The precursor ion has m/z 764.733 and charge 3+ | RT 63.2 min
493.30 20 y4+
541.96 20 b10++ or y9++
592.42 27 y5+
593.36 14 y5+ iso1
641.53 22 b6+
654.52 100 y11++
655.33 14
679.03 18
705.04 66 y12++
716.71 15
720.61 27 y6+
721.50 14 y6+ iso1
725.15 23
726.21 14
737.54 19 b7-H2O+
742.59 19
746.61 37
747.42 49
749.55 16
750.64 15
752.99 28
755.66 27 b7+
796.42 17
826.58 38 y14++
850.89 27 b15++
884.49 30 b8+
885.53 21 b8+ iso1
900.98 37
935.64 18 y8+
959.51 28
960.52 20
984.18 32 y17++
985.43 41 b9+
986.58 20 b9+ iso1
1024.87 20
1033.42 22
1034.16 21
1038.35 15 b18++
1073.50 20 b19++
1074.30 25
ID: LIVTDVNETPQFSQQVFQAK
Est. probability: 99%
Competing matches: none
PTMs: none | Formula: C103H162N26O33 | Cleavages seen: 11 of 19 | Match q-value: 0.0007 | Protein: Cadherin-17 (CDH17, A0A8D0NQ50) | Protein's organism: Sus scrofa | Neutral mass: 2291.177 Da

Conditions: Enzymatic digestion was performed using trypsin. Peptides were fragmented with CID and the spectra were recorded on LTQ Orbitrap Velos. MS2 resolution: low (0.5 m/z tolerance).